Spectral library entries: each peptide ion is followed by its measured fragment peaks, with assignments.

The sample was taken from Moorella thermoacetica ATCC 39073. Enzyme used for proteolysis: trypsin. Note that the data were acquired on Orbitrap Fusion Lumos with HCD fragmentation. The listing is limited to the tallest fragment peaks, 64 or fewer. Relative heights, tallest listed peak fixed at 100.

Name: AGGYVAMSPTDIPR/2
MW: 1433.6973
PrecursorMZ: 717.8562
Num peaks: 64
129.066 1 b2
136.076 25 Imm-Y
171.113 2 int(VA)
175.119 4 y1
178.241 2
186.088 6 b3
193.098 8 int(GY-28)
221.092 2 int(GY)
235.144 3 int(YV-28)
240.134 3
247.108 2
250.119 3
255.145 4 y2-17
257.126 2
261.160 1
263.139 2 int(YV)
272.172 15 y2
278.114 6 int(GGY)
285.157 2
289.155 4
304.130 3
311.172 1
314.135 3 int(PTD)
320.161 2 int(GYV)
321.156 38 a4
334.178 1 int(YVA)
347.172 2
349.150 18 b4
349.188 2
349.695 1
375.164 2
375.205 4
377.183 5 int(GGYV)
385.256 24 y3
387.164 2
392.194 5
399.226 1
401.166 2 int(SPTD)
403.198 7
420.182 2
420.234 12
427.224 1
446.244 1
448.220 9 b5
474.237 4
486.239 3
491.263 6 a6
500.285 2 y4
501.247 1 b6-18
517.242 1
519.258 5 b6
551.225 2
557.273 1
601.334 1 y5
650.297 1 b7
698.385 36 y6
767.403 1 y7-18
785.416 50 y7
790.368 1
898.448 2 y8-18
916.457 54 y8
969.485 3 y9-18
987.494 100 y9
1086.563 35 y10
Certainty: 99%

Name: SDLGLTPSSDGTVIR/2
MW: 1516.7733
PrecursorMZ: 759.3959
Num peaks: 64
120.081 4
129.103 7
136.076 8
143.118 5 int(LG-28)
147.113 6
159.092 10
169.134 3
171.113 6 int(LG)
175.119 10 y1
178.251 7
203.066 4 b2
215.139 7 int(LT)
243.135 3
258.122 3
260.197 8
271.129 4
272.160 7 int(GLT)
283.144 13
286.141 5 int(DLG)
311.138 12
314.139 3
316.151 5 b3
331.234 9
355.161 8 b4-18
373.172 17 b4
387.166 4
401.219 4
411.202 8
429.213 13
438.199 4
456.209 5
458.261 7 a5
466.245 8 y9^2
468.245 4 b5-18
474.221 4
482.238 5
486.256 6 b5
500.250 21
517.319 8
545.341 42 y5
551.284 3
554.268 4
569.292 5 b6-18
587.309 6 b6
613.336 6
614.361 3
660.367 8 y6
741.433 9
747.403 7 y7
750.409 4
761.379 5
762.392 3
834.433 8 y8
913.477 5 y9-18
914.459 4 y9-17
931.485 100 y9
961.457 5
962.436 5
988.509 6
1032.533 34 y10
1093.486 3
1094.491 5
1145.609 5 y11
1202.634 8 y12
Certainty: 99%